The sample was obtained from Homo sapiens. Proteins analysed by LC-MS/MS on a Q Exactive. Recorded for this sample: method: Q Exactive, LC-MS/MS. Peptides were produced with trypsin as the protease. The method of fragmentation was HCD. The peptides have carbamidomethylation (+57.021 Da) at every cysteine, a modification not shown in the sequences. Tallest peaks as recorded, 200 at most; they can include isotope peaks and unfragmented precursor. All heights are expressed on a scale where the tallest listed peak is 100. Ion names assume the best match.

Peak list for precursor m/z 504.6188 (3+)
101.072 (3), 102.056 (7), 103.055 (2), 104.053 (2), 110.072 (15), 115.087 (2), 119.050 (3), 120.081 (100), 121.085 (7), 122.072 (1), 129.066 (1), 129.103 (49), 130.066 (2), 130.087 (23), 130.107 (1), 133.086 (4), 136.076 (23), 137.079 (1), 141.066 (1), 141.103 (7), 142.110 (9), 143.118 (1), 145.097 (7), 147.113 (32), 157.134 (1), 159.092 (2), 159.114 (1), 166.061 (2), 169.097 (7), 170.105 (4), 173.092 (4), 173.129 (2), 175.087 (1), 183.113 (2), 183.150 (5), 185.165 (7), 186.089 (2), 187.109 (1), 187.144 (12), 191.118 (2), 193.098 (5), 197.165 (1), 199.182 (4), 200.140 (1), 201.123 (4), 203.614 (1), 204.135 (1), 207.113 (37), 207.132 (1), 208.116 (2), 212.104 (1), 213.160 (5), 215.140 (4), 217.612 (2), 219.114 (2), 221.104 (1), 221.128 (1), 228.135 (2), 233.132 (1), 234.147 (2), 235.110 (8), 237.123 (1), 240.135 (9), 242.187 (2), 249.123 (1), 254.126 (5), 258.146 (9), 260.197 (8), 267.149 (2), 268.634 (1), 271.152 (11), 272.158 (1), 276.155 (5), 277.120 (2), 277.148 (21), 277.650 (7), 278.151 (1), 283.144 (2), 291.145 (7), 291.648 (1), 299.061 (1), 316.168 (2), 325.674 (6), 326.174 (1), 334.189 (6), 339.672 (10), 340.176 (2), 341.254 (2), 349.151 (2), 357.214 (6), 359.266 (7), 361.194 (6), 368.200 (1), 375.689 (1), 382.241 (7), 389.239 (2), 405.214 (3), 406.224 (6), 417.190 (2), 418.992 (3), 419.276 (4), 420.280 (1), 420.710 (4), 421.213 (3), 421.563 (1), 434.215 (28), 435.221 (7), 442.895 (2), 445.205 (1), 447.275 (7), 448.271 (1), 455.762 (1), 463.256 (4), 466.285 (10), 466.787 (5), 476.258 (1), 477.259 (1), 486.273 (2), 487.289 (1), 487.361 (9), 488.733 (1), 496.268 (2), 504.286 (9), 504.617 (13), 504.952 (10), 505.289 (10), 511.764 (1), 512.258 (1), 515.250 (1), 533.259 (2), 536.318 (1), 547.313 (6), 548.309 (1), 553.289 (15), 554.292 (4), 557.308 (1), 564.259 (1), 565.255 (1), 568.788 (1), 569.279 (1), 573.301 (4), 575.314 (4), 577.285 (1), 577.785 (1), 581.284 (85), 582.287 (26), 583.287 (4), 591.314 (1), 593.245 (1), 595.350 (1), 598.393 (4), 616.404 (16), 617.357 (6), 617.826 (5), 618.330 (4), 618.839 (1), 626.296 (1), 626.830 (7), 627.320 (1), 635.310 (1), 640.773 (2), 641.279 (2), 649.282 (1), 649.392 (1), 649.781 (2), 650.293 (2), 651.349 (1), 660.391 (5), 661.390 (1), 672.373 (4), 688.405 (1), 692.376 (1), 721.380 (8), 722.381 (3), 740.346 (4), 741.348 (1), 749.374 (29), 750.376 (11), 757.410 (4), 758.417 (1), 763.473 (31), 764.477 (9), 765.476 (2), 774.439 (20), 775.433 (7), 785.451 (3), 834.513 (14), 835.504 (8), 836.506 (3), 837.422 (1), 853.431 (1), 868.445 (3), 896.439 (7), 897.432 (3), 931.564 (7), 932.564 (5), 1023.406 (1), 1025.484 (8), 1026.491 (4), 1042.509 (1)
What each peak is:
- 147.113: y1
- 260.197: y2
- 359.266: y3
- 487.361: y4
- 616.404: y5
- 763.473: y6
- 382.241: y6(2+)
- 834.513: y7
- 931.564: y8
- 466.285: y8(2+)
- 271.152: b2
- 434.215: b3
- 217.612: b3(2+)
- 581.284: b4
- 291.145: b4(2+)
- 339.672: b5(2+)
- 749.374: b6
- 896.439: b7
- 1025.484: b8
- 626.830: b10(2+)
- 129.103: y1-H2O
- 130.087: y1-NH3
- 242.187: y2-H2O
- 341.254: y3-H2O
- 598.393: y5-H2O
- 254.126: b2-NH3
- 417.190: b3-NH3
- 564.259: b4-NH3
- 617.826: b10-H2O(2+)
- 406.224: a3
- 553.289: a4
- 721.380: a6
- 868.445: a7
- 504.617: p(3+)
- 141.103: PA-CO internal
- 169.097: PA internal
- 185.165: VL-CO internal
- 191.118: AF-CO internal
- 213.160: VL internal
- 219.114: AF internal
- 240.135: EK-H2O internal
- 249.123: FE-CO internal
- 258.146: EK internal
- 277.120: FE internal
- 316.168: FPA internal
- 357.214: EKV internal
- 405.214: FEK internal
- 445.205: PAFE internal
- 504.286: FEKV internal
- 573.301: PAFEK internal
- 672.373: PAFEKV internal
- 102.056: imm. E
- 120.081: imm. F
- 136.076: imm. Y
- 121.085: imm. F M+1
- 130.107: y1-H2O M+1
- 137.079: imm. Y M+1
- 272.158: b2 M+1
- 291.648: b4(2+) M+1
- 340.176: b5(2+) M+1
- 435.221: b3 M+1
- 466.787: y8(2+) M+1
- 504.952: p(3+) M+1
- 505.289: p(3+) M+2
- 554.292: a4 M+1
- 582.287: b4 M+1
- 583.287: b4 M+2
- 618.330: b10-H2O(2+) M+1
- 722.381: a6 M+1
- 750.376: b6 M+1
- 764.477: y6 M+1
- 765.476: y6 M+2
- 932.564: y8 M+1
- 1026.491: b8 M+1
Top hit: NRYFPAFEKVLK, secure
Elemental formula: C73H110N18O17
Calculated mass: 1510.8296 Da
Mass error: +3.3 ppm
Explained intensity: 67%
Cleavages seen: 10 of 11